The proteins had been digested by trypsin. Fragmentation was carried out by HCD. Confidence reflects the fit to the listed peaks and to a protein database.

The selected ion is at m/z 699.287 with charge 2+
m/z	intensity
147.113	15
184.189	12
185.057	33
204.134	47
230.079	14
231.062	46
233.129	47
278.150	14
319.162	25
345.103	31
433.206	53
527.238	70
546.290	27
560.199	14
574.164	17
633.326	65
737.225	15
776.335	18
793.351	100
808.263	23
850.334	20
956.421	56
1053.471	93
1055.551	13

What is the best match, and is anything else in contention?
DDNPYC[Carbamidomethyl]SINDGK, probability 99%

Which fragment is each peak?
793.35 is y7; 1053.47 is y9; 527.24 is y9(2+); 633.33 is y6; 956.42 is y8; 433.21 is y4; 204.13 is y2; 231.06 is b2; 345.10 is b3; 546.29 is y5; 319.16 is y3; 776.34 is y7-NH3; 147.11 is y1; 230.08 is DN internal

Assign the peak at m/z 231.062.
m/z 231.062 is b2: the first 2 residues (DD), charge 1+.

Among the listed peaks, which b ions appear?
b2 and b3.

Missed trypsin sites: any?
None present.